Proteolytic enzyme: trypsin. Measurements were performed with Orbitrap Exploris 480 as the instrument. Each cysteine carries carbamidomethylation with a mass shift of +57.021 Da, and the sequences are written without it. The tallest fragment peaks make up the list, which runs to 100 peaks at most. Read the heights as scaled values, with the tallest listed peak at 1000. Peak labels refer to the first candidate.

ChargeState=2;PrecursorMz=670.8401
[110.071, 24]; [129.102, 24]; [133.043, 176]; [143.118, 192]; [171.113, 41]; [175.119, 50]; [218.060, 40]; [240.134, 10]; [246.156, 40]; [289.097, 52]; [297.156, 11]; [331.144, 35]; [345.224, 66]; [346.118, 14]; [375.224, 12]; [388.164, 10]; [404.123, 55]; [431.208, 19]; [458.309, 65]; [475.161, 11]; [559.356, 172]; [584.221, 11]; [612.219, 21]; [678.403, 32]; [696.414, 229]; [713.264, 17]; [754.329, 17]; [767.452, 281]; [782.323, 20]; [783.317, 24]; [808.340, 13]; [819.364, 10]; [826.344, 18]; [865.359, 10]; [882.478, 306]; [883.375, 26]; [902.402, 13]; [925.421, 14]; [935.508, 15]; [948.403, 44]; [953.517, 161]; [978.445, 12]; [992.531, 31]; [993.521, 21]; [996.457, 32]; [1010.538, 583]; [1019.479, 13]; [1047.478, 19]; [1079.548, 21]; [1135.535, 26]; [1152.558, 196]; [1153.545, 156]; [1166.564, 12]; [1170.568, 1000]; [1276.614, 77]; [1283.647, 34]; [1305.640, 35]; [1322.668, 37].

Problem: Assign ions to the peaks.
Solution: 175.119 y1+, 246.156 y2+, 345.224 y3+, 458.309 y4+, 559.356 y5+, 696.414 y6+, 767.452 y7+, 882.478 y8+, 953.517 y9+, 1010.538 y10+, 1170.568 y11+, 1283.647 y12+, 171.113 b2+, 331.144 b3+, 388.164 b4+, 782.323 b8+, 883.375 b9+, 996.457 b10+, 1166.564 b12+, 678.403 y6-H2O+, 375.224 y7-H2O++, 935.508 y9-H2O+, 992.531 y10-H2O+, 1152.558 y11-H2O+, 1153.545 y11-NH3+, 865.359 b9-H2O+, 978.445 b10-H2O+, 143.118 a2+, 754.329 a8+, 218.060 internal CG, 289.097 internal CGA, 404.123 internal CGAD, 110.071 imm. H, 133.043 imm. C(cam)

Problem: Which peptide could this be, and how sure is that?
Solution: GICGADAHTIVAR
ID confidence: confident, 99%
Next best: nothing close